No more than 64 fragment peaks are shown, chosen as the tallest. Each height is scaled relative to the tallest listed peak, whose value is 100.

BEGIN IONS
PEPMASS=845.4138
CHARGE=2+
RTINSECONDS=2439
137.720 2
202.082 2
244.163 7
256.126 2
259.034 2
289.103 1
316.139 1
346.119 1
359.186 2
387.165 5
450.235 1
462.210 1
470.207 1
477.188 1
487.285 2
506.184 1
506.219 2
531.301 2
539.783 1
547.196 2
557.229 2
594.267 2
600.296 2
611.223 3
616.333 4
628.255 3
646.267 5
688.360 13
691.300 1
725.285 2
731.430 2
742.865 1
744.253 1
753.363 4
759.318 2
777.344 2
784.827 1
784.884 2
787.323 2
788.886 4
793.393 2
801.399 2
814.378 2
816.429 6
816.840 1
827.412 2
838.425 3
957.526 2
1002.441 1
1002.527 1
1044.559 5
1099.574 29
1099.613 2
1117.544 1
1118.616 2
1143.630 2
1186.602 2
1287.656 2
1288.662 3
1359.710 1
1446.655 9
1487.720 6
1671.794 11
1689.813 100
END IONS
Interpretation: NSESEVSDLIEKDPK
Probability: 99%
Next best: none
Modifications: none
Chemical formula: C70H116N18O30
Error: +1.5 ppm
Explained intensity: 49%
Bonds covered: 9 of 14
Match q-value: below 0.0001
Interpreted peaks:
202.08  b(2)+
244.16  y(2)+
359.19  y(3)+
487.29  y(4)+
547.20  b(5)+
616.33  y(5)+
628.26  b(6)-H2O+
646.27  b(6)+
957.53  y(8)+
1044.56  y(9)+
1143.63  y(10)+
1359.71  y(12)+
1446.66  b(13)+
1689.81  precursor+

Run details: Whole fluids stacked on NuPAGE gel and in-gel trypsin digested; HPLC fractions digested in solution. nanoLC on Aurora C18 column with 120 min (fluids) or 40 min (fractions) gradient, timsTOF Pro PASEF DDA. Proteins were proteolysed with trypsin. Instrument for these spectra: timsTOF Pro.